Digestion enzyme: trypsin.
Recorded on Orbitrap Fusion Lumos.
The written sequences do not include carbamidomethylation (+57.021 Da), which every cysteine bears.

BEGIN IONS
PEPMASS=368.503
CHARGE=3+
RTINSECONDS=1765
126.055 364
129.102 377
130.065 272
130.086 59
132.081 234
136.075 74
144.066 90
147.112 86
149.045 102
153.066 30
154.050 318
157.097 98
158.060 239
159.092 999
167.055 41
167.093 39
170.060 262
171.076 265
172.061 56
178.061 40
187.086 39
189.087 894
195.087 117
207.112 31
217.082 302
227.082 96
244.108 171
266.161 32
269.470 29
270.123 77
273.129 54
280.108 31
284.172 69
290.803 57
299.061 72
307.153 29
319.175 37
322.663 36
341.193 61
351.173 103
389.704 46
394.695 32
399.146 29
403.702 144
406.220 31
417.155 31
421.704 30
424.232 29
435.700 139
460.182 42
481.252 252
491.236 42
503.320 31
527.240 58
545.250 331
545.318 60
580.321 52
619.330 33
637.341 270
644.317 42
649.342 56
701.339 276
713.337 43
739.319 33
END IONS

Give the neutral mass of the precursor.
Applying (m/z − 1.00728) × 3 yields 1102.487 Da.

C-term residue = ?
Lysine, symbol K.

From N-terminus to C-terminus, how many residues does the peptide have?
Length: 10 residues.

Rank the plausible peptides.
SEWGVGM(ox)GHK (prob. 0.99)

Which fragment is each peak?
129.102 y1-H2O, 130.086 y1-NH3, 147.112 y1, 157.097 int GV, 159.092 imm W, 167.093 int GH-CO, 189.087 a2, 195.087 int GH, 217.082 b2, 244.108 int WG, 266.161 y2-H2O, 273.129 y5++, 284.172 y2, 319.175 y7-CH4SO++, 322.663 y6++, 341.193 y3, 351.173 y7++, 399.146 int GM(ox)GH, 424.232 y4-CH4SO, 435.700 y8-NH3++, 460.182 b4, 481.252 y5-CH4SO, 545.250 y5, 580.321 y6-CH4SO, 637.341 y7-CH4SO, 644.317 y6, 701.339 y7

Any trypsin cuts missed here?
Zero.

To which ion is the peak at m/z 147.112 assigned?
The ion y1 gives the peak at m/z 147.112; it corresponds to the last residue (K), charge 1+.

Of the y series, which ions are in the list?
y1, y2, y3, y5, y6 and y7.